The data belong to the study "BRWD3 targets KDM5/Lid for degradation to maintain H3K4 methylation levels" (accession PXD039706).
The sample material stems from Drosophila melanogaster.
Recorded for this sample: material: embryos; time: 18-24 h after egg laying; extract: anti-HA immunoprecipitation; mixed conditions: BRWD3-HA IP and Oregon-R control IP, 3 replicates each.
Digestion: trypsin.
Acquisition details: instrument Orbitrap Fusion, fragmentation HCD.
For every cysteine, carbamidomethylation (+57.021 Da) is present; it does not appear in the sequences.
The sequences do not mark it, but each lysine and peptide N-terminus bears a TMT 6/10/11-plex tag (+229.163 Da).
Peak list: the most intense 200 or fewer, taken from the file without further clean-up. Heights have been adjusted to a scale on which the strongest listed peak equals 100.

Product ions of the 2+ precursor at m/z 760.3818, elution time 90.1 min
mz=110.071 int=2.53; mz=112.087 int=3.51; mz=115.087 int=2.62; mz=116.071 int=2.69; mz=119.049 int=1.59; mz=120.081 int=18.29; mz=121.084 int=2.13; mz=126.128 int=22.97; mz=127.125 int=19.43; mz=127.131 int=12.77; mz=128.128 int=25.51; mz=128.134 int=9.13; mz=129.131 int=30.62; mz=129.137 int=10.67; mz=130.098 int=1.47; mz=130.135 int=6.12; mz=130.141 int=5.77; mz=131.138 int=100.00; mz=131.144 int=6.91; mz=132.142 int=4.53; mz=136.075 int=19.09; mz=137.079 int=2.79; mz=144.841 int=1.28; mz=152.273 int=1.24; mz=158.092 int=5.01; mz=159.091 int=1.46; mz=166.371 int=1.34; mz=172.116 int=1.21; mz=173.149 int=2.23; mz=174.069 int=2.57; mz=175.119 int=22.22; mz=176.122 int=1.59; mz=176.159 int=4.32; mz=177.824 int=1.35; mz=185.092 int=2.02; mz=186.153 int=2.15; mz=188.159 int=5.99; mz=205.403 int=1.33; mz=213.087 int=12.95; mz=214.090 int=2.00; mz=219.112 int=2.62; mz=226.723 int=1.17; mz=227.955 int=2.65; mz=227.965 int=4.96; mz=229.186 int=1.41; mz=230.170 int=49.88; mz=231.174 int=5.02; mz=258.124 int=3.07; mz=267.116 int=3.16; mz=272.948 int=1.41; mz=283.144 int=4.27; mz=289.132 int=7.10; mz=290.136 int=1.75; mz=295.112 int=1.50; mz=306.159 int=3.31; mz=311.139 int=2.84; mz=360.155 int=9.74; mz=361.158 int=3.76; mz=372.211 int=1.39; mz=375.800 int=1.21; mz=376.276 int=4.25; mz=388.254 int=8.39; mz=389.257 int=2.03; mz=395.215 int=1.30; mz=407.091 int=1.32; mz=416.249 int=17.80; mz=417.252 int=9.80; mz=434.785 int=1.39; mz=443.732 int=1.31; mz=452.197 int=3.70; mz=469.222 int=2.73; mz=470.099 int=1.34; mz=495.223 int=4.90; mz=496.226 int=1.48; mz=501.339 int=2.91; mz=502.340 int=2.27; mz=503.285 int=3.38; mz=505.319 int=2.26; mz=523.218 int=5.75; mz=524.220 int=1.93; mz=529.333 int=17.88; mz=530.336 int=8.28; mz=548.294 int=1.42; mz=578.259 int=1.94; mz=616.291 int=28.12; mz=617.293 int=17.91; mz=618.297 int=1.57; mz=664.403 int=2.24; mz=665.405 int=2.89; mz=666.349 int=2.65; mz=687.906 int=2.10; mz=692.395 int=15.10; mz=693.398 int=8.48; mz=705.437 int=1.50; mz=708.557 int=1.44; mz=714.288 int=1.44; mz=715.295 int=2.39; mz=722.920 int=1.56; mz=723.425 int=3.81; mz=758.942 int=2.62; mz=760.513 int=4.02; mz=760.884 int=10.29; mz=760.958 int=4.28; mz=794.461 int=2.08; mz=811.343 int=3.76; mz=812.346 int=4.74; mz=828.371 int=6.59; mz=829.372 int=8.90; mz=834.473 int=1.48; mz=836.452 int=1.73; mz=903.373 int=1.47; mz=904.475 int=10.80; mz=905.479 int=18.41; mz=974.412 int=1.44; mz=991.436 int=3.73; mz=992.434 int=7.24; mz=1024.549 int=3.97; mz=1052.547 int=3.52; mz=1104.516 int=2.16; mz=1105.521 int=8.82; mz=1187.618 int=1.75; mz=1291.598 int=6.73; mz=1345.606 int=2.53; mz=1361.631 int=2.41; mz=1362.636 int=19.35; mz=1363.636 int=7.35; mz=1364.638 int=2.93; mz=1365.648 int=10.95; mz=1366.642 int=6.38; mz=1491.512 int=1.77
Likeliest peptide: WLYPDFYMR
Estimated confidence: near certain, 99%
Precursor mass error: -2.8 ppm
Backbone bonds with an ion: 7 of 8
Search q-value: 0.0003
Neutral mass: 1518.749 Da
Interpreted peaks: 175.119 -> y1; 306.159 -> y2; 469.222 -> y3; 616.291 -> y4; 828.371 -> y6; 991.436 -> y7; 1104.516 -> y8; 416.249 -> b1; 529.333 -> b2; 692.395 -> b3; 904.475 -> b5; 158.092 -> y1-NH3; 289.132 -> y2-NH3; 452.197 -> y3-NH3; 714.288 -> y5-NH3; 811.343 -> y6-NH3; 974.412 -> y7-NH3; 388.254 -> a1; 501.339 -> a2; 664.403 -> a3; 185.092 -> PD-CO internal; 213.087 -> PD internal; 267.116 -> YM-CO internal; 283.144 -> FY-CO internal; 295.112 -> YM internal; 311.139 -> FY internal; 360.155 -> PDF internal; 523.218 -> YPDF internal; 112.087 -> immonium R-NH3; 120.081 -> immonium F; 136.075 -> immonium Y; 159.091 -> immonium W; 230.170 -> intact tag; 126.128 -> tag reporter; 127.125 -> tag reporter; 127.131 -> tag reporter; 128.128 -> tag reporter; 128.134 -> tag reporter; 129.131 -> tag reporter; 129.137 -> tag reporter; 130.135 -> tag reporter; 130.141 -> tag reporter; 131.138 -> tag reporter; 131.144 -> tag reporter; 121.084 -> immonium F isotope; 132.142 -> tag reporter isotope; 137.079 -> immonium Y isotope; 176.122 -> y1 isotope; 214.090 -> PD internal isotope; 231.174 -> intact tag isotope; 290.136 -> y2-NH3 isotope; 361.158 -> PDF internal isotope; 389.257 -> a1 isotope; 417.252 -> b1 isotope; 524.220 -> YPDF internal isotope; 530.336 -> b2 isotope; 617.293 -> y4 isotope; 618.297 -> y4 2nd isotope; 693.398 -> b3 isotope